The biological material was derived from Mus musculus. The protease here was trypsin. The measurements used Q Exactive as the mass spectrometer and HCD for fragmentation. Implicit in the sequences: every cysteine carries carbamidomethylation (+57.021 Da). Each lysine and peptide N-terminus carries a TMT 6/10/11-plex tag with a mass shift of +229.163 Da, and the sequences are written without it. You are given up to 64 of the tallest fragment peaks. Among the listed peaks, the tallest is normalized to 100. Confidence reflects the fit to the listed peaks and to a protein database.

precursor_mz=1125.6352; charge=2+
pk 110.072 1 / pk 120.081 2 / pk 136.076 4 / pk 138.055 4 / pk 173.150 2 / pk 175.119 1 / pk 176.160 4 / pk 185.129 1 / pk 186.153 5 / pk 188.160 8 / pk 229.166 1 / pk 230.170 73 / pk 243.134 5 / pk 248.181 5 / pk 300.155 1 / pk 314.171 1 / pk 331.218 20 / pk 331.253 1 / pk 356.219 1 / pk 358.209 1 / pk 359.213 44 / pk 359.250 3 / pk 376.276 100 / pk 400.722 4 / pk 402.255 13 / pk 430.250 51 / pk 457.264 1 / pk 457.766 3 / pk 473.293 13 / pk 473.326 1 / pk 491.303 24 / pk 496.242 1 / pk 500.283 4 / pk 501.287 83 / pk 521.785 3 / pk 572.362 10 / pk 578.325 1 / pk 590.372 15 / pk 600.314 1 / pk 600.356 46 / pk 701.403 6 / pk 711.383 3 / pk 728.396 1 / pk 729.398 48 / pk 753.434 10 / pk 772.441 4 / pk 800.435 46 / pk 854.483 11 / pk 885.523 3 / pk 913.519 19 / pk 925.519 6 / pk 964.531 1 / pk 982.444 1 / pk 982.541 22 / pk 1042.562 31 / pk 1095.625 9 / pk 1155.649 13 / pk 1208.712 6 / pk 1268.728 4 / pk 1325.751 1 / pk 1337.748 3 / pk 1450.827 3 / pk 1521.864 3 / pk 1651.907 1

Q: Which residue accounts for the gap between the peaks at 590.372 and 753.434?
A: Gap of 163.062 observed, consistent with residue mass 163.063 for tyrosine (Y).

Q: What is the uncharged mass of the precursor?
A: Neutral mass = 2 × (m/z − 1.00728) = 2249.256 Da.

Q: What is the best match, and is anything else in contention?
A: EAAVEALELLGATYVDK
Confidence in the match: 0.99

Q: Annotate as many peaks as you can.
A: imm Y = 136.08, int. AL = 185.13, tag ion = 230.17, int. LE = 243.13, int. AVE = 300.16, int. EAL = 314.17, a1 = 331.22, int. LEL = 356.22, b1 = 359.21, y1-NH3 = 359.25, y1 = 376.28, a2 = 402.26, b2 = 430.25, a3 = 473.29, y2 = 491.30, b3 = 501.29, y3-H2O = 572.36, y3 = 590.37, b4 = 600.36, a5 = 701.40, b5-H2O = 711.38, b5 = 729.40, y4 = 753.43, a6 = 772.44, b6 = 800.44, y5 = 854.48, a7 = 885.52, b7 = 913.52, y6 = 925.52, y7-H2O = 964.53, y7 = 982.54, b8 = 1042.56, y8 = 1095.63, b9 = 1155.65, y9 = 1208.71, b10 = 1268.73, b11 = 1325.75, y10 = 1337.75, y11 = 1450.83, y12 = 1521.86